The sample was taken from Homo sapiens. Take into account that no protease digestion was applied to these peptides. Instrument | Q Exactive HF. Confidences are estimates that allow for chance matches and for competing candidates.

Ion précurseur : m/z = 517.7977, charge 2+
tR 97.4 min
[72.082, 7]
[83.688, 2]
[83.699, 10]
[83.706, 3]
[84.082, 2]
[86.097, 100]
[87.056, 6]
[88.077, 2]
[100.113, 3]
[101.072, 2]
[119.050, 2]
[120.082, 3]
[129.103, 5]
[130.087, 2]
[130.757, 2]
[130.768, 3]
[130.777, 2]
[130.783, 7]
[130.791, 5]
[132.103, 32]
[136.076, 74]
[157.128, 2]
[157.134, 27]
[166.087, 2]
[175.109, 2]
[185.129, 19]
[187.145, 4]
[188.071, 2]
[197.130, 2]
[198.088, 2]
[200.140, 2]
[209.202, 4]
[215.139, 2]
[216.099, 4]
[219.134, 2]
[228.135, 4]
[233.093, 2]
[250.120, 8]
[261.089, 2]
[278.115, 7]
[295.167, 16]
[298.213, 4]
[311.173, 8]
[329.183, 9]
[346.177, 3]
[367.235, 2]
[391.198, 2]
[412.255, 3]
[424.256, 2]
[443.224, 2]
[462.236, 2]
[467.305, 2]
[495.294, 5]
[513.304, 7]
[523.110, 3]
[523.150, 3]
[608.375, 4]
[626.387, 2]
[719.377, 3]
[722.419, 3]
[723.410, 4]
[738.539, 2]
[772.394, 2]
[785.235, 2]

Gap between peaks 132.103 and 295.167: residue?
Here the gap is 163.064, a match for tyrosine (Y) with its residue mass of 163.063.

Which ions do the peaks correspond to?
immonium L/I at 86.097 | immonium Y at 136.076 | y1 at 132.103 | a2 at 157.134 | b2 at 185.129 | y2 at 295.167 | internal LNT at 329.183 | internal NY-CO at 250.120 | internal LNT-H2O at 311.173 | b5 at 513.304 | internal NY at 278.115 | immonium N at 87.056 | b5-H2O at 495.294 | b6-H2O at 608.375 | internal LN at 228.135 | b7-NH3 at 723.410 | internal TI-CO at 187.145 | internal NT at 216.099 | b3 at 298.213 | b4 at 412.255 | b7-H2O at 722.419 | y6-H2O at 719.377 | b6 at 626.387 | internal NTIN at 443.224 | y3-H2O at 391.198 | internal TI at 215.139 | internal LN-CO at 200.140 | internal NT-H2O at 198.088 | internal TI-H2O at 197.130

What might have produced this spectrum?
  ALLNTINYL [99%]